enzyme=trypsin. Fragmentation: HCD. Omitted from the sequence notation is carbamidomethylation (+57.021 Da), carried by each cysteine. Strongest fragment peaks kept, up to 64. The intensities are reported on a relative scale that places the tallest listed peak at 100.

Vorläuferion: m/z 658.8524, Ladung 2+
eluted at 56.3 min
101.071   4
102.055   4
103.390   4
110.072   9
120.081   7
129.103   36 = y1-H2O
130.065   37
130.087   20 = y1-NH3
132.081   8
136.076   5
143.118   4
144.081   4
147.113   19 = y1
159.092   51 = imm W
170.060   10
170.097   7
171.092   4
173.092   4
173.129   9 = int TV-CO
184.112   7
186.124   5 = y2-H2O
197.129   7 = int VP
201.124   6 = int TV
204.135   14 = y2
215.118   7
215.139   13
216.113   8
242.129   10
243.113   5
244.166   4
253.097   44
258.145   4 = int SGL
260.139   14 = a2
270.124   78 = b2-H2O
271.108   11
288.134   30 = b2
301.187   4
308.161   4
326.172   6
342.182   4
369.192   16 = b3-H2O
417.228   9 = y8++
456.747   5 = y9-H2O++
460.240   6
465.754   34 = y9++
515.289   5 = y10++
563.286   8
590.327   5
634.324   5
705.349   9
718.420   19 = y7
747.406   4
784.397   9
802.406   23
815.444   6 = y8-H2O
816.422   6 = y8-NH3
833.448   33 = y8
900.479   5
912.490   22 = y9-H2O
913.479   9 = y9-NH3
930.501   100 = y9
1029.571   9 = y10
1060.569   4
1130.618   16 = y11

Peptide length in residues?
Its length is 12 residues.

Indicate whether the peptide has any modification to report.
Yep: deamidation on N5.

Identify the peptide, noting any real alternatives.
WTVPN[+0.9840]RTSGLGK
Assignment confidence: 98%
Alternative assignments: none

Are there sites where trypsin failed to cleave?
1 left uncut: after R6.

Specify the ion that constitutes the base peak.
The peak at m/z 930.501 comes from y9, that is, the last 9 residues (PNRTSGLGK), charge 1+.

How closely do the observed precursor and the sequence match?
Calculated m/z 658.8515 implies an error of +1.4 ppm.

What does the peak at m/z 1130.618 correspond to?
m/z 1130.618 is y11: the last 11 residues (TVPNRTSGLGK), charge 1+.